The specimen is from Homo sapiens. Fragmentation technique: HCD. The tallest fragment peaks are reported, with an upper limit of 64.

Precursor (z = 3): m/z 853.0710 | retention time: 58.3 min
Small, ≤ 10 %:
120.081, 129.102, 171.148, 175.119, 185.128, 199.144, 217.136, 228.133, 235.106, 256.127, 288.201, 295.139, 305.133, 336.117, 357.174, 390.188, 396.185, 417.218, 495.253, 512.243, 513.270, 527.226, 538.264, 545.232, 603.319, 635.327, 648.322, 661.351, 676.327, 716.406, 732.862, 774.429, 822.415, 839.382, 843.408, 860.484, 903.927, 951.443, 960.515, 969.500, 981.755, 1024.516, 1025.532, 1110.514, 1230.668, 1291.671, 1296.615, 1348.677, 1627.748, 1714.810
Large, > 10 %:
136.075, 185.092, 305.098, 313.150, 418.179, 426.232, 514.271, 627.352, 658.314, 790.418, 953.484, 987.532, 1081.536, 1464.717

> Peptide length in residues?
Length: 23 residues.

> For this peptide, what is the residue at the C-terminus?
Arginine, written R.

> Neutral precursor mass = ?
2556.191 Da, obtained as 3 × (m/z − 1.00728).

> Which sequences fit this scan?
[Acetyl]-MMIPSQISYPASQGAYYIPGQGR
How sure: 90%

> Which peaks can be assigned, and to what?
514.271 -> y5, 305.098 -> b2, 1464.717 -> y14, 790.418 -> y7, 313.150 -> int(PSQ), 627.352 -> y6, 953.484 -> y8, 1081.536 -> y10, 136.075 -> immonium Y, 418.179 -> b3, 426.232 -> int(IPSQ), 185.092 -> int(PS), 295.139 -> int(PSQ-H2O), 256.127 -> int(PAS), 235.106 -> int(AY), 417.218 -> y4, 390.188 -> a3, 1714.810 -> y16, 843.408 -> b7, 1024.516 -> y9, 676.327 -> int(PSQISY), 732.862 -> y14²⁺, 175.119 -> y1, 512.243 -> int(PASQGA)

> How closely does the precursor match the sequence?
The mass error is -9.0 ppm, as the calculated m/z is 853.0786.

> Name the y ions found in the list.
y1, y4, y5, y6, y7, y8, y9, y10, y14 and y16.